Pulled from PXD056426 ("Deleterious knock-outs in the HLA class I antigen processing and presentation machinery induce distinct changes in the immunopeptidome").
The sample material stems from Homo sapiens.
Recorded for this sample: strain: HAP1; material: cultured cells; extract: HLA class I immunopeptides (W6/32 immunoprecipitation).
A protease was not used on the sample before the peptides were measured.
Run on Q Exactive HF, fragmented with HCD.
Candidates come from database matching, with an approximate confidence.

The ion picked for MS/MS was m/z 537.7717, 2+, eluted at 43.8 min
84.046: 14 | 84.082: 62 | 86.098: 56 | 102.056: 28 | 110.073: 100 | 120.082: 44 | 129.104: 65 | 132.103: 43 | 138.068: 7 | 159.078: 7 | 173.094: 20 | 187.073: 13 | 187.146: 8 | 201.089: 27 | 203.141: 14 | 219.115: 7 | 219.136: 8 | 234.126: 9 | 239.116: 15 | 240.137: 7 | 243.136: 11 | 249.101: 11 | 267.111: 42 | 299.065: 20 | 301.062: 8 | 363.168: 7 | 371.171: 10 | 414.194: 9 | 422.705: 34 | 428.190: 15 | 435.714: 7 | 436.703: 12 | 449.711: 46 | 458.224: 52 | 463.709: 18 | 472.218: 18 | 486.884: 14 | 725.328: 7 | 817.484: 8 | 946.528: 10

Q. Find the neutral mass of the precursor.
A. By the relation M = (m/z − 1.00728) × 2, M is 1073.529 Da.

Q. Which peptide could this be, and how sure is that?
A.
- HESKENFAL (confident, 99%)

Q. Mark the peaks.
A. 84.046 (imm. E-H2O) | 84.082 (imm. K-NH3) | 86.098 (imm. L/I) | 102.056 (imm. E) | 110.073 (imm. H) | 120.082 (imm. F) | 132.103 (y1+) | 203.141 (y2+) | 219.115 (int. FA) | 239.116 (a2+) | 249.101 (b2-H2O+) | 267.111 (b2+) | 363.168 (b6++) | 428.190 (b7-NH3++) | 436.703 (b7++) | 463.709 (b8-NH3++) | 472.218 (b8++) | 725.328 (b6+)

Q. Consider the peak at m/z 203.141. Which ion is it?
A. You are looking at y2+ at m/z 203.141, which corresponds to the last 2 residues (AL), charge 1+.

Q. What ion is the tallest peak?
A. The signal at m/z 110.073 is annotated imm. H: the immonium ion of histidine.